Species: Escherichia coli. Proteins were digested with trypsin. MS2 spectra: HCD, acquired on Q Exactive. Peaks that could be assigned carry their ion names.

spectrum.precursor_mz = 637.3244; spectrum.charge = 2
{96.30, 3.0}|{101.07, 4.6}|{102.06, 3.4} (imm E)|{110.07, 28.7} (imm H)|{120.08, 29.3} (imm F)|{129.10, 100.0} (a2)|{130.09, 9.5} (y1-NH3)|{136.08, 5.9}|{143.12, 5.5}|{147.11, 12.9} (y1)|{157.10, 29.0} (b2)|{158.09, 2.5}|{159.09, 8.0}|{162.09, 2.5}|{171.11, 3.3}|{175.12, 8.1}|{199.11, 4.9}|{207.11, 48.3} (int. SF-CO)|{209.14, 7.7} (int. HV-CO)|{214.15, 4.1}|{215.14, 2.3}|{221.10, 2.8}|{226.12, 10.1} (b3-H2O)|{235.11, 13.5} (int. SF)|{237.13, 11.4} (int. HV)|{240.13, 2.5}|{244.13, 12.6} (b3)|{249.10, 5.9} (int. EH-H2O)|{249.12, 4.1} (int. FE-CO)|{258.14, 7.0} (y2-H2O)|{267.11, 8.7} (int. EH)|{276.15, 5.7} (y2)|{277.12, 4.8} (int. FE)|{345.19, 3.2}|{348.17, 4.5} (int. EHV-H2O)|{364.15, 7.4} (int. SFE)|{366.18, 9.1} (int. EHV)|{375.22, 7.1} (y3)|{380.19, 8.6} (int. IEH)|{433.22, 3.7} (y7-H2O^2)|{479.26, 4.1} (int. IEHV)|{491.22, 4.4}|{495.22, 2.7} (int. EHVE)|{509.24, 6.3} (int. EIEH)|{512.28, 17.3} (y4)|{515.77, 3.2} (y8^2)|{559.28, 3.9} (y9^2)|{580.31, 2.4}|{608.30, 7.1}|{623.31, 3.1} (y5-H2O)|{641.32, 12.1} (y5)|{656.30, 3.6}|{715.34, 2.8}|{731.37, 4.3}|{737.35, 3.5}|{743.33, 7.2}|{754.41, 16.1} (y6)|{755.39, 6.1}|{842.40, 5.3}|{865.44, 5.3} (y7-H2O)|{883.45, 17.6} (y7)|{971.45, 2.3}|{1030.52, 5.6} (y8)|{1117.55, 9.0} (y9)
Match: GVSFEIEHVEK
Confidence: 99%
Other possibilities: none close
Modified residues: none; Chemical formula: C57H88N14O19; Calculated mass: 1272.6350 Da; Matched intensity: 82%; Cleavages seen: 9 of 10; Taxon: Escherichia coli; Measured neutral mass: 1272.634 Da